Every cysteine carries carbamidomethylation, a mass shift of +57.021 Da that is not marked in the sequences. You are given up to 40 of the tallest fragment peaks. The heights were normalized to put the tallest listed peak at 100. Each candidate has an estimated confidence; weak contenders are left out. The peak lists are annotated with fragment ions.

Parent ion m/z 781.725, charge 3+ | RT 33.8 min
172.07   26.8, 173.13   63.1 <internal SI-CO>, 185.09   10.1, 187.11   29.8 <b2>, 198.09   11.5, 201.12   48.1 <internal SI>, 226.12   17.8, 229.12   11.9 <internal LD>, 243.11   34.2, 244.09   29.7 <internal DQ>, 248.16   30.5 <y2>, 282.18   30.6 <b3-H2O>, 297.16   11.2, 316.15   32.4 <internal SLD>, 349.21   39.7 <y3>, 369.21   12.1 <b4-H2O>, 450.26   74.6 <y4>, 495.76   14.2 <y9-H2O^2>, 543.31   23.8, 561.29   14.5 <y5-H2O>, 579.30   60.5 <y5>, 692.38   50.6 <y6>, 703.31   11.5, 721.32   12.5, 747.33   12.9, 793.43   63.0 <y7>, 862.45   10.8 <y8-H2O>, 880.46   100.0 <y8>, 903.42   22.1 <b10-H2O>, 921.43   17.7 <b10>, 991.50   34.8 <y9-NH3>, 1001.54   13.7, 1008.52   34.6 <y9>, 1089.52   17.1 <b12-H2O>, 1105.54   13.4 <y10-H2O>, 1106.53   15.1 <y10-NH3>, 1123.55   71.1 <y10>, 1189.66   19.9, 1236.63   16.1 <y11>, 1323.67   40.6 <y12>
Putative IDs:
- VSISTTM[+15.9949]GAGVSLDQSTLETTTK (0.99)
Matched intensity: 83%
Cleavages seen: 13 of 22
Observed mass: 2342.153 Da

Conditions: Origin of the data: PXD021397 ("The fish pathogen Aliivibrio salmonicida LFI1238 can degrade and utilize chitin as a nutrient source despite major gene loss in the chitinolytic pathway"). Sample species: Aliivibrio salmonicida LFI1238. Experimental condition: strain: LFI1238; medium: minimal medium with 1% beta-chitin as sole carbon source; time: mid-exponential phase. The peptides come from proteins digested with trypsin. Peptides were fragmented with HCD and the spectra were recorded on Q Exactive.